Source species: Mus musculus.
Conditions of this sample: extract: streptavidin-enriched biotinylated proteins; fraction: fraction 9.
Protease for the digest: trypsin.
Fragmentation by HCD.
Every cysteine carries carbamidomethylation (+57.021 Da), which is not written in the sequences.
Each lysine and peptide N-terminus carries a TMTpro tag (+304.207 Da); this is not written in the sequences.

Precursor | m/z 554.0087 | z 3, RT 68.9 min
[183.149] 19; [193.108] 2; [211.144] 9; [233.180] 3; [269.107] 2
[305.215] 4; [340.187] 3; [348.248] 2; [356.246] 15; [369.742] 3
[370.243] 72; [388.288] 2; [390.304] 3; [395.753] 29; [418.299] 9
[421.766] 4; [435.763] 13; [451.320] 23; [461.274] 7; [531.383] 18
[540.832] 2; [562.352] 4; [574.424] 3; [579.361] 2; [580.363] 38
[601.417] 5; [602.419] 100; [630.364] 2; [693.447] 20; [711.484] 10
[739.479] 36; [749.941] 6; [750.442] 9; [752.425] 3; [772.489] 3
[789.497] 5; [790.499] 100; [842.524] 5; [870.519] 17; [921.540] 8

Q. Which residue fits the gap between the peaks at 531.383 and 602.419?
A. Delta = 71.036; match: alanine (A) (residue mass 71.037).

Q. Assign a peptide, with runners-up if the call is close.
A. LLAHMPLEK - 99%

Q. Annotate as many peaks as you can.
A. internal PL-CO = 183.149, internal PL = 211.144, internal HM = 269.107, whole tag = 305.215, internal PLE = 340.187, b4²⁺ = 370.243, a1 = 390.304, y4²⁺ = 395.753, b1 = 418.299, b5²⁺ = 435.763, y1 = 451.320, y5²⁺ = 461.274, b2 = 531.383, b7²⁺ = 540.832, y2-H2O = 562.352, a3 = 574.424, y2 = 580.363, b3 = 602.419, y3 = 693.447, a4 = 711.484, b4 = 739.479, y4-H2O = 772.489, y4 = 790.499, a5 = 842.524, b5 = 870.519, y5 = 921.540